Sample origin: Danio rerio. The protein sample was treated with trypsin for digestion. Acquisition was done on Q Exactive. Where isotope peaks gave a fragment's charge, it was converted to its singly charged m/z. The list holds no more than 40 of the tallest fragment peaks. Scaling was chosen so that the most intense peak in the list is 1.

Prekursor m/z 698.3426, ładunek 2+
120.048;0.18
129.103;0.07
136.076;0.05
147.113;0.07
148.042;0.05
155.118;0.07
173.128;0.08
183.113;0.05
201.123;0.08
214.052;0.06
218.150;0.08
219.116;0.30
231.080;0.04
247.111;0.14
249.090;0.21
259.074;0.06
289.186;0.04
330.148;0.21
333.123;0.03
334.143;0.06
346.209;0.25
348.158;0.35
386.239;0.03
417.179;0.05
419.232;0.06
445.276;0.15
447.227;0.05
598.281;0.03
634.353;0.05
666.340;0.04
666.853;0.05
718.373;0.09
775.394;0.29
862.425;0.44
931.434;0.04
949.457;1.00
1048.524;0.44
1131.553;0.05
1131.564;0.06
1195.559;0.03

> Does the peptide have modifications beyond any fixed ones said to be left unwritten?
Yes, it has oxidation on M3.

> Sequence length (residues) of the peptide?
It has 15 residues.

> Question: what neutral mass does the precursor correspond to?
Take the m/z, subtract 1.00728, multiply what remains by 2, and you get 1394.671 Da.

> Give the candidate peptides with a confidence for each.
VTM[Oxidation]VSSGGSEVGAAK (near certain)

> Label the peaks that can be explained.
y1-18 129.103, y1 147.113, a2 173.128, b2-18 183.113, b2 201.123, y2 218.150, M[Oxidation]V-28 internal 219.116, TM[Oxidation]-18 internal 231.080, M[Oxidation]V internal 247.111, TM[Oxidation] internal 249.090, y3 289.186, b3-18 330.148, M[Oxidation]VS internal 334.143, y4 346.209, b3 348.158, a4 419.232, y5 445.276, b4 447.227, y13^2+ 598.281, parent-64^2+ 666.340, y8 718.373, y9 775.394, y10 862.425, y11 949.457, y12 1048.524, y13-64 1131.564, y13 1195.559